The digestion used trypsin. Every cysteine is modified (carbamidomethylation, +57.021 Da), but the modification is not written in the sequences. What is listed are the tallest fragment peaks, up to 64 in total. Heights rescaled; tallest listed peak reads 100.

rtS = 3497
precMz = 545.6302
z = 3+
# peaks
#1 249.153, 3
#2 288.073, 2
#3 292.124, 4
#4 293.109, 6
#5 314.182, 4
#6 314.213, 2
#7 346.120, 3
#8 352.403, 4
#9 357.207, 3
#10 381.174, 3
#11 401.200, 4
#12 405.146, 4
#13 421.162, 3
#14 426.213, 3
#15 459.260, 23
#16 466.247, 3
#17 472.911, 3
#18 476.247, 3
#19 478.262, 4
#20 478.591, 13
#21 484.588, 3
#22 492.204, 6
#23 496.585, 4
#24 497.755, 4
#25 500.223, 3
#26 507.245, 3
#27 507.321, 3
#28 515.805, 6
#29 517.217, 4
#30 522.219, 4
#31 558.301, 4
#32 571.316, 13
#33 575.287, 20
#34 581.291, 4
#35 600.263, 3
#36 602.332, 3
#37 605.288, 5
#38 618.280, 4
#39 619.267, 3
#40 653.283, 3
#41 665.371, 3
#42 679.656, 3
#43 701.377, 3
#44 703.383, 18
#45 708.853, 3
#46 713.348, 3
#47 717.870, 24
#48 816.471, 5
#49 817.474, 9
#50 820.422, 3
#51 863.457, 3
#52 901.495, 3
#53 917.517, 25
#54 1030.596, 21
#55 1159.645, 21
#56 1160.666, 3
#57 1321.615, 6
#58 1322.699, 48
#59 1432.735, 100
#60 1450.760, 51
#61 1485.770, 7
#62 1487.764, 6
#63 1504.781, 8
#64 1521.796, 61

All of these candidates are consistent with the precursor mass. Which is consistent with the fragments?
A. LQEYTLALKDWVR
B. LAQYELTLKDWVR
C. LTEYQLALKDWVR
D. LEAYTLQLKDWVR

It is B, LAQYELTLKDWVR. Ion types: b and y; matched: 4 for A, 13 for B, 5 for C and 4 for D.

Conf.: 99%
Peak assignments: 293.109 internal YE, 459.260 y7^2+, 476.247 b4, 492.204 internal AQYE, 507.245 internal YELT, 515.805 y8^2+, 571.316 y9-18^2+, 575.287 y4, 605.288 b5, 703.383 y5, 816.471 y6, 917.517 y7, 1030.596 y8, 1159.645 y9, 1322.699 y10, 1432.735 y11-18, 1450.760 y11, 1504.781 y12-17, 1521.796 y12